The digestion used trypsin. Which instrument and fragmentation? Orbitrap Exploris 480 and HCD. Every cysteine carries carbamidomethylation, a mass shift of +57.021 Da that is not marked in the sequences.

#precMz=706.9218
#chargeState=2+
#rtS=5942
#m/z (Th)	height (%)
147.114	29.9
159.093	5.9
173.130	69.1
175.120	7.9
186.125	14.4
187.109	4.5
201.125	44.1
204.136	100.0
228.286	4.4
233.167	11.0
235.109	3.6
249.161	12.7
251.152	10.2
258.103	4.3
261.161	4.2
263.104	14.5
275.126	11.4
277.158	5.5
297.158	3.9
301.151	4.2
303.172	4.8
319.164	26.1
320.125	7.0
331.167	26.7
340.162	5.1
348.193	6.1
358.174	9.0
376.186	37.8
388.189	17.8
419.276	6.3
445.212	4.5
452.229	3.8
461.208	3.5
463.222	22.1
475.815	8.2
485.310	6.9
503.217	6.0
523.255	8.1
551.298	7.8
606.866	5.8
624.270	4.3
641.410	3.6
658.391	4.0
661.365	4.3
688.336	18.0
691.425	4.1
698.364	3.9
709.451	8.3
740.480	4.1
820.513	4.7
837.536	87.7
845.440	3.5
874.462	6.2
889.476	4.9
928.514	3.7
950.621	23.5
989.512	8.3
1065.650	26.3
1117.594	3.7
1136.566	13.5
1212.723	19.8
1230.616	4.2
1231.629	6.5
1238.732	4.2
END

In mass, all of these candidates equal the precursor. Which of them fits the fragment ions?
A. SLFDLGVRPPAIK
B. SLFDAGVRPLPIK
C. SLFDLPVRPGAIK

Result: C, SLFDLPVRPGAIK. Matches (b and y ions) = 11 for A, 9 for B and 15 for C.

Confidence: high, 99%
Annotated peaks:
* 147.114 = y1
* 173.130 = a2
* 201.125 = b2
* 233.167 = int(LF-CO)
* 235.109 = int(FD-CO)
* 261.161 = int(LF)
* 263.104 = int(FD)
* 348.193 = b3
* 376.186 = int(LFD)
* 419.276 = y8++
* 445.212 = b4-H2O
* 463.222 = b4
* 475.815 = y9++
* 485.310 = y5
* 606.866 = y11++
* 641.410 = y6
* 740.480 = y7
* 820.513 = y8-NH3
* 837.536 = y8
* 928.514 = b8
* 950.621 = y9
* 1065.650 = y10
* 1212.723 = y11